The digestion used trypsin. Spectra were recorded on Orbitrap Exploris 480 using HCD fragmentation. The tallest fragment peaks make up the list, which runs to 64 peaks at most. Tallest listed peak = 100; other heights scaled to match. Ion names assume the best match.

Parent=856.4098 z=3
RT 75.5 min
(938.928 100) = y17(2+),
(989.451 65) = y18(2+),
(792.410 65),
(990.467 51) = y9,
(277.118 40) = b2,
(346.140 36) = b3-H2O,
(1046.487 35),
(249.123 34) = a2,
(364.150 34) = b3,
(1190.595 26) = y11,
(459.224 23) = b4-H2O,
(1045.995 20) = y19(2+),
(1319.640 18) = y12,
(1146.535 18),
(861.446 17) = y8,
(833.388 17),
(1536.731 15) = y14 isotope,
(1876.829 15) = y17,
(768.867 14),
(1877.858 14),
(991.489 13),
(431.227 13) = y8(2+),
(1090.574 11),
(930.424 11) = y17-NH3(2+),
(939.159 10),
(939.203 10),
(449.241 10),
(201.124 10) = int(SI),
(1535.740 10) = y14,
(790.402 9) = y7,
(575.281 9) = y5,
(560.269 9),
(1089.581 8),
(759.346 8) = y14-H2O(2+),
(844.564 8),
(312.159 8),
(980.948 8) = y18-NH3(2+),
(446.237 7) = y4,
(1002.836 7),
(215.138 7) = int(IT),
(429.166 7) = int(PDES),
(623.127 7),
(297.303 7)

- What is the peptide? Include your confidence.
  FESIITPDESEETVEASKEEAAR - probable, 90%

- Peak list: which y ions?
  y4, y5, y7, y8, y9, y11, y12, y14, y17, y18 and y19.

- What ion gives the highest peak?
  m/z 938.928, ion y17(2+), the last 17 residues (PDESEETVEASKEEAAR), charge 2+.

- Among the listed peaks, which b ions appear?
  b2 and b3.